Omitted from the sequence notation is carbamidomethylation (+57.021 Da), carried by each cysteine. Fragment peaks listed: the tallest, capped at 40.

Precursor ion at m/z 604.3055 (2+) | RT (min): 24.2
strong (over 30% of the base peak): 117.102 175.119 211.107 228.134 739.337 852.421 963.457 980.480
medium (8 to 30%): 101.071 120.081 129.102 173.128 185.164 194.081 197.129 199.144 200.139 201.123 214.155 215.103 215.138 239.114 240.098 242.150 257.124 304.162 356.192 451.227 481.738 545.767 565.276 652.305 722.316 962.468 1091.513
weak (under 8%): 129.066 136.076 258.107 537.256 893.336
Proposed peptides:
  VQQLSSNFER	very high
Mods: none; Precursor error: -2.4 ppm; Explained intensity: 78%; Bond coverage: 8 of 9; Precursor neutral mass: 1206.596 Da; Residues whose order the peaks leave open: V1-Q2
What each peak is: 101.071 imm(Q); 120.081 imm(F); 173.128 int LS-CO; 175.119 y1; 200.139 a2; 201.123 int LS; 211.107 b2-NH3; 214.155 int QL-CO; 228.134 b2; 242.150 int QL; 257.124 int QQ; 304.162 y2; 356.192 b3; 451.227 y3; 481.738 y8-H2O 2+; 545.767 y9-H2O 2+; 565.276 y4; 652.305 y5; 722.316 y6-NH3; 739.337 y6; 852.421 y7; 962.468 y8-H2O; 963.457 y8-NH3; 980.480 y8; 1091.513 y9-NH3

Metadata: Recorded for this sample: run type: standard. These are HCD spectra. Material: synthetic peptides.